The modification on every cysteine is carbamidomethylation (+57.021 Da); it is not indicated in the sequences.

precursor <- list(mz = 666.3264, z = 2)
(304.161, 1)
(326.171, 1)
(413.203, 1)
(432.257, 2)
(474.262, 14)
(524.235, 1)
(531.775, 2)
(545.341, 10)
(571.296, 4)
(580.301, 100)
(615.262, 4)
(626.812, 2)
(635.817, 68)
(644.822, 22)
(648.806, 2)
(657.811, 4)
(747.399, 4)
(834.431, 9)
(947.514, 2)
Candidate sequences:
  (+43.01)-EPDLSSDIKER (prob. 85%)
  something else (prob. 15%)
Modified residues: carbamylation on the N-terminus; Elemental formula: C54H90N16O23; Monoisotopic mass: 1330.6365 Da; Intensity explained: 62%; Bonds covered: 8 of 10; Order taken from the database: S6-D7, E10-R11
Fragment annotation:
304.16 → y2
432.26 → y3
545.34 → y4
747.40 → y6
834.43 → y7
947.51 → y8
474.26 → y8 2+
531.78 → y9 2+
580.30 → y10 2+
571.30 → y10-H2O 2+
657.81 → prec-NH3 2+
326.17 → PDL internal
413.20 → PDLS internal
615.26 → PDLSSD internal

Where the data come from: The sample comes from Mus musculus. Recorded for this sample: genotype: humanized sickle cell disease (Townes); material: urinary exosomes. The proteins had been digested by trypsin. Run on LTQ Orbitrap, fragmented with CID.